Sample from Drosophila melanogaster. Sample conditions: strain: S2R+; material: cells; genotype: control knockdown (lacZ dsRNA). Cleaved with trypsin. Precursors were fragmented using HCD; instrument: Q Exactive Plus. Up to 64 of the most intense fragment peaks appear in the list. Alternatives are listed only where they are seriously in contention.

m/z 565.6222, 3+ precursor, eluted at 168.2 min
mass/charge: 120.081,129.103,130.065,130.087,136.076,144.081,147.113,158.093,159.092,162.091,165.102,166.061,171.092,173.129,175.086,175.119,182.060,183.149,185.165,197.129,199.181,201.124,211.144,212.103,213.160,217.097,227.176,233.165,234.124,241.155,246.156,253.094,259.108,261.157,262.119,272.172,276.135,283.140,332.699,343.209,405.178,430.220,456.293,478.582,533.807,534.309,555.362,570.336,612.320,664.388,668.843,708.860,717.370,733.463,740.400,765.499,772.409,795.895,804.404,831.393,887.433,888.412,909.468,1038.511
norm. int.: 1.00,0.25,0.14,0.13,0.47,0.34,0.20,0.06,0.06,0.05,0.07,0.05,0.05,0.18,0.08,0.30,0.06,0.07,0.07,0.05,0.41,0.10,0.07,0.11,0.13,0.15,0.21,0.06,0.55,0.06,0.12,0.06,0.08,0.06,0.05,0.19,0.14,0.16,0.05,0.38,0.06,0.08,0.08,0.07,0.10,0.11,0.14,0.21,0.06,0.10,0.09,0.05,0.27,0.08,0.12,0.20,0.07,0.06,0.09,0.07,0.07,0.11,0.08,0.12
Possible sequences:
- LLFQELM[Oxidation]SM[Oxidation]NIAPR - 99%
Mods: oxidation on M7 and oxidation on M9 | Calculated mass: 1693.8531 Da | Matched intensity: 36% | Backbone bonds with an ion: 8 of 13 | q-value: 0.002 | From protein: DNA-directed RNA polymerase II subunit RPB2 (Polr2B, P08266) | Residues: 1159-1172 | Measured neutral mass: 1693.845 Da
Annotated peaks:
y1: 175.119
y2: 272.172
y3: 343.209
y4: 456.293
y5: 570.336
y6: 717.370
y7: 804.404
b2: 227.176
y1-NH3: 158.093
y7-CH4SO: 740.400
a2: 199.181
internal-FQE: 405.178
imm(F): 120.081